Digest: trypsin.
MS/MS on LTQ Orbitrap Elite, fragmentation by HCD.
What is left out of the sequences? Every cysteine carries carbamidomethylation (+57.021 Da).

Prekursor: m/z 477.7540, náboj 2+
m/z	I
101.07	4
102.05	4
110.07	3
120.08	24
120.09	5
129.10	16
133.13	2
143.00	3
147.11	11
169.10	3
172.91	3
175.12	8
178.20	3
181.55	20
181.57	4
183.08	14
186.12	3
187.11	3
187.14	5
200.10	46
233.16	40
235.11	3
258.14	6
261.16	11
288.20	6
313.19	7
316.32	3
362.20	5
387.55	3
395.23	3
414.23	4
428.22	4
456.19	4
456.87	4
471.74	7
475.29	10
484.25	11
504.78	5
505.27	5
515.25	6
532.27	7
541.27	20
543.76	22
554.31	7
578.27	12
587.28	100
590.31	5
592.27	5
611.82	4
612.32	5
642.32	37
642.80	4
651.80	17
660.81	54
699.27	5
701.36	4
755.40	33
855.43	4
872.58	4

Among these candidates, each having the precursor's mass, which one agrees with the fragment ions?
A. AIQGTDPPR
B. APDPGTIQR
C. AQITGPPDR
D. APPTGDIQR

C: AQITGPPDR.

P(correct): 0.99
Fragment assignments:
- 101.07: imm Q
- 175.12: y(1)
- 183.08: b(2)-NH3
- 200.10: b(2)
- 313.19: b(3)
- 414.23: b(4)
- 484.25: y(4)
- 541.27: y(5)
- 642.32: y(6)
- 755.40: y(7)